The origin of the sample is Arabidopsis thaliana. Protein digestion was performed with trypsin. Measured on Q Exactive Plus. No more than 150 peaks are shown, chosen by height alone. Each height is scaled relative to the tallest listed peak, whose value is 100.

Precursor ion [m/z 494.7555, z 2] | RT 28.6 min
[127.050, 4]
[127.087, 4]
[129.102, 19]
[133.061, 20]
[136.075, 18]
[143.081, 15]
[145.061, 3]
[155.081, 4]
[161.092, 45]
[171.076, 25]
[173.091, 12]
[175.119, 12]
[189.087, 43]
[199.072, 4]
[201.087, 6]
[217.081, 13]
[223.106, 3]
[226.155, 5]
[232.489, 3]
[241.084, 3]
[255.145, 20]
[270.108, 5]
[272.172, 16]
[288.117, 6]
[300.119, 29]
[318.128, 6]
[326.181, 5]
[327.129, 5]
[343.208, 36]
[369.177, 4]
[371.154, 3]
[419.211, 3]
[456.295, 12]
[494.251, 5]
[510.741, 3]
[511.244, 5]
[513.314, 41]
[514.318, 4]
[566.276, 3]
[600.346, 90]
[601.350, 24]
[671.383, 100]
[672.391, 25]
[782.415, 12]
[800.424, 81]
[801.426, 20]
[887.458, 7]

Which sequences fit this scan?
TSEASGLAPR
Assignment confidence: 99%

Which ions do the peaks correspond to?
  127.050 internal-SG-H2O
  145.061 internal-SG
  161.092 a2
  171.076 b2-H2O
  173.091 internal-EA-CO
  175.119 y1
  189.087 b2
  199.072 internal-SE-H2O
  201.087 internal-EA
  217.081 internal-SE
  255.145 y2-NH3
  270.108 internal-SEA-H2O
  272.172 y2
  288.117 internal-SEA
  300.119 b3-H2O
  318.128 b3
  326.181 y3-NH3
  343.208 y3
  371.154 b4-H2O
  456.295 y4
  513.314 y5
  514.318 y5 13C
  600.346 y6
  601.350 y6 13C
  671.383 y7
  672.391 y7 13C
  782.415 y8-H2O
  800.424 y8
  801.426 y8 13C
  887.458 y9

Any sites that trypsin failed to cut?
Count: 0.